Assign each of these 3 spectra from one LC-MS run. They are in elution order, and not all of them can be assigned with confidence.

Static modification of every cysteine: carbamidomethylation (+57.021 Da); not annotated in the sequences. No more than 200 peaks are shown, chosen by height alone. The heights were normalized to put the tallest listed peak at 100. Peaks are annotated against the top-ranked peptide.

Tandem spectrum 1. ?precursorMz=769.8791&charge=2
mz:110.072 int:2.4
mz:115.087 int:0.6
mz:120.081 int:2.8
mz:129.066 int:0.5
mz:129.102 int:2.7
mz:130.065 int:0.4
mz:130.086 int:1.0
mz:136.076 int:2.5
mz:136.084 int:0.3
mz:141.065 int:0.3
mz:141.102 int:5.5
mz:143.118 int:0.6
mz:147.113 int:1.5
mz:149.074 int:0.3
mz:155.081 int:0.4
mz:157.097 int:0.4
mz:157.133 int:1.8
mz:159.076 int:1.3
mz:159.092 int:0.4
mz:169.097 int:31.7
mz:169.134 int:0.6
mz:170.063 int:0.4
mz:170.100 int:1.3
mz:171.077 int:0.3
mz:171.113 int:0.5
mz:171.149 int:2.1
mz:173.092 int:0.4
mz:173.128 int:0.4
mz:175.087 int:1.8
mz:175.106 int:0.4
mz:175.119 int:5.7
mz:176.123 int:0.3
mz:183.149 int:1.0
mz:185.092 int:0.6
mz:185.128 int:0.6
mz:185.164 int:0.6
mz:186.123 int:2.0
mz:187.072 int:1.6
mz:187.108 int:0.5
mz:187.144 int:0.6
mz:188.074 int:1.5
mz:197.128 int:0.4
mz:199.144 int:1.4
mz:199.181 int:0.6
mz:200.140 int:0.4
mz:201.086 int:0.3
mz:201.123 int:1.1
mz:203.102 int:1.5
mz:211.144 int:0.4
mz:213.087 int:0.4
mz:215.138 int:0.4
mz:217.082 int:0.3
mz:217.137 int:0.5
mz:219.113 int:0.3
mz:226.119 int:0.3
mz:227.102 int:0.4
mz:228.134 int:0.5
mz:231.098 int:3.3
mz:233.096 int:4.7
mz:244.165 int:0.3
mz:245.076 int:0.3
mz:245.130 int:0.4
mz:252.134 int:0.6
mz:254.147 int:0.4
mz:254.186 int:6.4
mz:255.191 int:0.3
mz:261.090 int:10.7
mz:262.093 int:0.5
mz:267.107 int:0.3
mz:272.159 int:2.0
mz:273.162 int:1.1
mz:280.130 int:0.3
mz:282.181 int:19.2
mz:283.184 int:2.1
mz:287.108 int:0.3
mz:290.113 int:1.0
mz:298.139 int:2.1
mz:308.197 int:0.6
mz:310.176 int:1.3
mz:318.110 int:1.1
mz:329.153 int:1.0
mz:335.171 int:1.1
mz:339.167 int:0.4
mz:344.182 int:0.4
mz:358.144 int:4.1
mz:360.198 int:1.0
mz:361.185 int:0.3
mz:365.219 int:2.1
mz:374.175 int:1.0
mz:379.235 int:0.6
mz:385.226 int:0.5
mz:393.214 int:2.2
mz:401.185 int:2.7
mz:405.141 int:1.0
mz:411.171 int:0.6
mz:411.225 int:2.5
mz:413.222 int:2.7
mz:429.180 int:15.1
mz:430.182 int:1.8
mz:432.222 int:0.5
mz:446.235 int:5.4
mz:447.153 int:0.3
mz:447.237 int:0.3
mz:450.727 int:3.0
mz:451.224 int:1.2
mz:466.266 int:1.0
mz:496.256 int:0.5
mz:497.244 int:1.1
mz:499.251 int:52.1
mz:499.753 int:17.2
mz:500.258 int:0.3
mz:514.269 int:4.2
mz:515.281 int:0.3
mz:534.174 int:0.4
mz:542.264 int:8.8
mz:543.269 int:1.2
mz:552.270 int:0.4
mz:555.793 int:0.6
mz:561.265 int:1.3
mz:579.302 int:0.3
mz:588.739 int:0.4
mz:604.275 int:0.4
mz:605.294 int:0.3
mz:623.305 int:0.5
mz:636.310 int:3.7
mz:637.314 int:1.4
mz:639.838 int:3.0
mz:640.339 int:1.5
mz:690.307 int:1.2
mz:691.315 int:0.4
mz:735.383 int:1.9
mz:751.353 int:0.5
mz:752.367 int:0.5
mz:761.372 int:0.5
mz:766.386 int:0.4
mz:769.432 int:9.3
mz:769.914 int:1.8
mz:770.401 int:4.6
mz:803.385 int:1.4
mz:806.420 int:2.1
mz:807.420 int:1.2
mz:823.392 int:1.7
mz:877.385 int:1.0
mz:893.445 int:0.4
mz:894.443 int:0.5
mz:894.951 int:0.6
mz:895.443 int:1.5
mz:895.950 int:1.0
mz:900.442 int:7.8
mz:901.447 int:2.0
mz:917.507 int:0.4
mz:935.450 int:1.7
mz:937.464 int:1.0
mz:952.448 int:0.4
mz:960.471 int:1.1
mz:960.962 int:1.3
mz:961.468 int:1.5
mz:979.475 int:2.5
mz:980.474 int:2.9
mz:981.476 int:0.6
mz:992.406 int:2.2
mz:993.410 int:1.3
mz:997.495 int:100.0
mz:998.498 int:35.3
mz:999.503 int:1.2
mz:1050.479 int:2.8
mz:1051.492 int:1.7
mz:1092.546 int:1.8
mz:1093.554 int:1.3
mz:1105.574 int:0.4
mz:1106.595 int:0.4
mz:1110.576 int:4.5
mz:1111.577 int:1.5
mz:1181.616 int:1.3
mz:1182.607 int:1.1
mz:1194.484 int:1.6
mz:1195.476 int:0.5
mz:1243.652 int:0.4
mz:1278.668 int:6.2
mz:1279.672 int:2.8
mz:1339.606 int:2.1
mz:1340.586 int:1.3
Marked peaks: y1+ +R = 175.119, y4+ +GAE(+14.02) = 446.235, y5+ +D = 561.265, y6+ +E = 690.307, y7+ +I = 803.385, y8+ +P = 900.442, y8++ = 450.727, y9+ +P = 997.495, y9++ = 499.251, y10+ +I = 1110.576, y10++ = 555.793, y11+ +A = 1181.616, y12+ +P = 1278.668, y12++ = 639.838, b2+ +ME = 261.090, b3+ +P = 358.144, b4+ +A = 429.180, b5+ +I = 542.264, y9-NH3+ = 980.474, b4-H2O+ = 411.171, a2+ = 233.096, a4+ = 401.185, a5+ = 514.269, precursor-NH3++ = 761.372, internal GA = 129.066, internal PA-CO = 141.102, internal AI-CO = 157.133, internal PA = 169.097, internal IP-CO = 183.149, internal AI = 185.128, internal IP = 211.144, internal ED-CO = 217.082, internal EP = 227.102, internal ED = 245.076, internal EPA-H2O = 280.130, internal PAI = 282.181, internal EPA = 298.139, internal IPP = 308.197, internal PAIP = 379.235, internal EPAI = 411.225, internal PPIED = 552.270, internal PA M+1 = 170.100, y1+ M+1 = 176.123, b2+ M+1 = 262.093, internal PAI M+1 = 283.184, b4+ M+1 = 430.182, y4+ M+1 = 447.237, y9++ M+1 = 499.753, y9++ M+2 = 500.258, b5+ M+1 = 543.269, y12++ M+1 = 640.339, y6+ M+1 = 691.315, y8+ M+1 = 901.447, y9-NH3+ M+1 = 981.476, y9+ M+1 = 998.498, y9+ M+2 = 999.503, y10+ M+1 = 1111.577, y12+ M+1 = 1279.672
Putative peptide: MEPAIPPIEDGAE(+14.02)R
Estimated confidence: high
Mass error: -0.6 ppm; Bond coverage: 10 of 13; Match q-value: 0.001; Observed mass: 1537.744 Da

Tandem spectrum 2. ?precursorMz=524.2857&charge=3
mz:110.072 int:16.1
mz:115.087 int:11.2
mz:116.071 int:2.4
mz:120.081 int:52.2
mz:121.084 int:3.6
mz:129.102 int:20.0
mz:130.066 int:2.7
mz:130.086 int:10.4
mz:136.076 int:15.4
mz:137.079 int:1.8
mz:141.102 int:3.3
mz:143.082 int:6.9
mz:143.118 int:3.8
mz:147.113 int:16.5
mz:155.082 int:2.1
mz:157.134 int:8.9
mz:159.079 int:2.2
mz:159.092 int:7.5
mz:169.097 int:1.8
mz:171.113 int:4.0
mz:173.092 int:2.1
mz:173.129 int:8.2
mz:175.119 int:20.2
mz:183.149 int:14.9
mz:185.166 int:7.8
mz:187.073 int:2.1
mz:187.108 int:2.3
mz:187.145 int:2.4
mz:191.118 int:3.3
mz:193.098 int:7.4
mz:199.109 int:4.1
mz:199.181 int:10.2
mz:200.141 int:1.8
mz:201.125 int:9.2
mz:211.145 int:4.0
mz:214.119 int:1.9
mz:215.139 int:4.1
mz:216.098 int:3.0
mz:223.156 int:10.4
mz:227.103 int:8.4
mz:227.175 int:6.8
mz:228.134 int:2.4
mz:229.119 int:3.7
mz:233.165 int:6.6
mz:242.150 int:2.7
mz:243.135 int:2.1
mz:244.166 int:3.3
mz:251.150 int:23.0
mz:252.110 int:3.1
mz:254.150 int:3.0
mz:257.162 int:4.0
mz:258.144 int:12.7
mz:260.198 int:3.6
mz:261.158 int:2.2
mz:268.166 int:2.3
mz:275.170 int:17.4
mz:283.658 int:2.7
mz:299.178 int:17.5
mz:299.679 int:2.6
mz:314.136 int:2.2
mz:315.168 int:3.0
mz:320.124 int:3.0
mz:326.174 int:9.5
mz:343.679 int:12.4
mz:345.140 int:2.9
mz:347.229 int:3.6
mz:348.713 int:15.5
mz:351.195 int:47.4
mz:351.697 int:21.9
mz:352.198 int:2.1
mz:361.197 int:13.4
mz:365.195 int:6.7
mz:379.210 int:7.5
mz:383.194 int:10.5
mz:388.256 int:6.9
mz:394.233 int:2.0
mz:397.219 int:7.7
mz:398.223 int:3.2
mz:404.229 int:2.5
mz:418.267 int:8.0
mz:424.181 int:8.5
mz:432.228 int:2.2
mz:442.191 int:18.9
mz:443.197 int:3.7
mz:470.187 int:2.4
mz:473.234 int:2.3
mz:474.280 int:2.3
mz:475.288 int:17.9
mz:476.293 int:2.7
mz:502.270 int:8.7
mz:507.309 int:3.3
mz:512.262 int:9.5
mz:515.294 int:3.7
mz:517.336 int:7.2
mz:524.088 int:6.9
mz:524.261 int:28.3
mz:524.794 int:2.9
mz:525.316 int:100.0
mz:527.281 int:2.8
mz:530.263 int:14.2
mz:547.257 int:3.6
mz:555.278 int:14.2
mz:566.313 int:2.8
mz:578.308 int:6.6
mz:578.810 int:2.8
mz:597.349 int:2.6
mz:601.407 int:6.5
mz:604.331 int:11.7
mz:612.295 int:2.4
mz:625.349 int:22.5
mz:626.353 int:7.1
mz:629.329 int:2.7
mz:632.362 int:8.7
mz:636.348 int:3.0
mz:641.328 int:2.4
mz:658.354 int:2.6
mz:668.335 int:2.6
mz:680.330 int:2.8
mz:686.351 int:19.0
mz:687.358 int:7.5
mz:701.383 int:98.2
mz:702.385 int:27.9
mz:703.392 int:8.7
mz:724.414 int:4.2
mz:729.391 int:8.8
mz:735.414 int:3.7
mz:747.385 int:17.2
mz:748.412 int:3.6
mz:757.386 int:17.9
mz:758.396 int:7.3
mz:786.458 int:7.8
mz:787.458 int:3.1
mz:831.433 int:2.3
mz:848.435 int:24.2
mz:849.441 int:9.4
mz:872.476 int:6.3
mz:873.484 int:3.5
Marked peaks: y1+ +K = 147.113, y2+ +I = 260.198, y3+ +Q = 388.256, y4+ +S = 475.288, y5+ +E = 604.331, y6+ +P = 701.383, y6++ = 351.195, b2+ +PI = 211.145, b3+ +D = 326.174, b4+ +G = 383.194, b5+ +F = 530.263, b6+ +V = 629.329, b7+ +G = 686.351, b8+ +A = 757.386, y1-H2O+ = 129.102, y1-NH3+ = 130.086, b7-H2O+ = 668.335, a2+ = 183.149, a5+ = 502.270, a7+ = 658.354, a8+ = 729.391, internal VGA = 228.134, internal GAL = 242.150, internal PES = 314.136, internal DGF = 320.124, internal ESQ = 345.140, internal PESQ = 442.191, internal PESQI = 555.278, imm F = 120.081, imm F M+1 = 121.084, y6++ M+1 = 351.697, y6++ M+2 = 352.198, internal PESQ M+1 = 443.197, y4+ M+1 = 476.293, b7+ M+1 = 687.358, y6+ M+1 = 702.385, y6+ M+2 = 703.392, b8+ M+1 = 758.396
Putative peptide: PIDGFVGALPESQIK
Estimated confidence: very high
Mass error: -3.2 ppm; Bond coverage: 13 of 14; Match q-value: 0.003; Observed mass: 1569.835 Da

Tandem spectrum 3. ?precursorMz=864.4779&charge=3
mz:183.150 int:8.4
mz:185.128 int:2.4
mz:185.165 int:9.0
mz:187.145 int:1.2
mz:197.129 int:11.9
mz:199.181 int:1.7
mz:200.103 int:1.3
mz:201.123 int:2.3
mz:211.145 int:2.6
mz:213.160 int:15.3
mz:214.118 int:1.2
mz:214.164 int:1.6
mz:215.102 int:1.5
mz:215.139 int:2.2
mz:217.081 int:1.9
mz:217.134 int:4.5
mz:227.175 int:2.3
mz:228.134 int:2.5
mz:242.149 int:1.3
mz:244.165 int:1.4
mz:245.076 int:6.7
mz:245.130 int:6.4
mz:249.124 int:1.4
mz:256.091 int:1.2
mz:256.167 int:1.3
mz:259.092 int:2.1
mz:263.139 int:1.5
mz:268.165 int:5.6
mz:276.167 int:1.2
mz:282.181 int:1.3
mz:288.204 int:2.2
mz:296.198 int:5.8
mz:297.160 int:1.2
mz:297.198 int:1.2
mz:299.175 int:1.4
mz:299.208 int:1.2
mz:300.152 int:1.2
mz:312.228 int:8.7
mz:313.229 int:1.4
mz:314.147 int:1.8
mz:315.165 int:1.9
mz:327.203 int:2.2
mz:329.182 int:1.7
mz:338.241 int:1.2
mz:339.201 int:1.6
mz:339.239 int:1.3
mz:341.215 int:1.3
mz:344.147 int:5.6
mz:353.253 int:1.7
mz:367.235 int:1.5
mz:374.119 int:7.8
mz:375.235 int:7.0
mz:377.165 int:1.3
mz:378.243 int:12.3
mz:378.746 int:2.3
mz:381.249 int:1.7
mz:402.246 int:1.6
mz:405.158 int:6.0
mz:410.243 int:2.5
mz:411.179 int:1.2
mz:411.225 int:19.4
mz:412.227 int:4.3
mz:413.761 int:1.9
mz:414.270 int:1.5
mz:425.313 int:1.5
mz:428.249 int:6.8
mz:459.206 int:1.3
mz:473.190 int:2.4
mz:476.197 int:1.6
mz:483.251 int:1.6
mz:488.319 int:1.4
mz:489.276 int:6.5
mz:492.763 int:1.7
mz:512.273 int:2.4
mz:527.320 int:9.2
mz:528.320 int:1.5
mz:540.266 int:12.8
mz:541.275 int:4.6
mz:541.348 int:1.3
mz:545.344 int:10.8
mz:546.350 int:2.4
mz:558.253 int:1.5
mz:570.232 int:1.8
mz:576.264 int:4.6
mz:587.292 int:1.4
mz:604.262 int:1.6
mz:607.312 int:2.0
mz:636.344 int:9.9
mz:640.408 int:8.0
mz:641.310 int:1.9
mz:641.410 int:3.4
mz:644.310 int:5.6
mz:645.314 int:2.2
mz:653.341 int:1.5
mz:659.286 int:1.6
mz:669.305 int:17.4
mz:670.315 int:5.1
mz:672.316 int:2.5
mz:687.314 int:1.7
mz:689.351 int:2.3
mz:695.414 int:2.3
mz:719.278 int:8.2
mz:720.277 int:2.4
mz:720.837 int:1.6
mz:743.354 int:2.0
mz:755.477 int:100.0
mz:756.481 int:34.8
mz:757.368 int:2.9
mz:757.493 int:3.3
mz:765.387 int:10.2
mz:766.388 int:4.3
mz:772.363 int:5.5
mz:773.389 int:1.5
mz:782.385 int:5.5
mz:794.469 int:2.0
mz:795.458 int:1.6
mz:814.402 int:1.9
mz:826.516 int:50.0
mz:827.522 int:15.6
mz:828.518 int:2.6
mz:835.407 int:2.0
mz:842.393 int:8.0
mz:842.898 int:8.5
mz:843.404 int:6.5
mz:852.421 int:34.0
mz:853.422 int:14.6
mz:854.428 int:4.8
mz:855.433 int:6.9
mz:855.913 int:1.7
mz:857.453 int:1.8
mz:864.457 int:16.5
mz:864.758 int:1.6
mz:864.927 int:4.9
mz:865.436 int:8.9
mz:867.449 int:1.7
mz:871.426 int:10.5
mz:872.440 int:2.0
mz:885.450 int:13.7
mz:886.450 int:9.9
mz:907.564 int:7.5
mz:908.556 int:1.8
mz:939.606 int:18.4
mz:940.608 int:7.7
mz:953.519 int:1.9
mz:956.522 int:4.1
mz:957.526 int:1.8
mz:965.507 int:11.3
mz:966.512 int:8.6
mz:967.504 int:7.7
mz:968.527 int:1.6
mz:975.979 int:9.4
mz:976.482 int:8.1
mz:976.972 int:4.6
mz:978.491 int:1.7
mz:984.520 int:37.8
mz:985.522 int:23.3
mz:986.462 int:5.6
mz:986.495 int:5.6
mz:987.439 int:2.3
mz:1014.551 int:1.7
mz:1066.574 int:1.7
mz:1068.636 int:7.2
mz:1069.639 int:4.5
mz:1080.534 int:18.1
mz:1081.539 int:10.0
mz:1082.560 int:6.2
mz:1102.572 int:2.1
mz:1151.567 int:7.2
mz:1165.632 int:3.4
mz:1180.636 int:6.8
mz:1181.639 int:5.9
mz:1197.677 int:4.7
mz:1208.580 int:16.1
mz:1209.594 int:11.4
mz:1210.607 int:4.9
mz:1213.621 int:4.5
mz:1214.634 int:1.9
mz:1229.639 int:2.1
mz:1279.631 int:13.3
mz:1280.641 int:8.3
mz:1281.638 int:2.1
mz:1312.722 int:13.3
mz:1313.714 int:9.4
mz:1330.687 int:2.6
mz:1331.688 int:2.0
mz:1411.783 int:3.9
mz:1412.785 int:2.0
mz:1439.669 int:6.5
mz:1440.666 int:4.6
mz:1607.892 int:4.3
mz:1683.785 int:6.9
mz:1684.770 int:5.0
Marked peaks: no ion series assigned
Putative peptide: no confident match
Observed mass: 2590.412 Da

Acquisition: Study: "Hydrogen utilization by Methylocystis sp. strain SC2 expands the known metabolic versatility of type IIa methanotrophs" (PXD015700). Organism: Methylocystis hydrogenophila. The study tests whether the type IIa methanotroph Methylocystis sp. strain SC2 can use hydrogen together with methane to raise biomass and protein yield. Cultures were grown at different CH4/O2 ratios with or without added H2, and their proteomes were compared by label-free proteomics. Conditions of this sample: strain: SC2; material: cells. Enzyme: trypsin. The instrument was Q Exactive.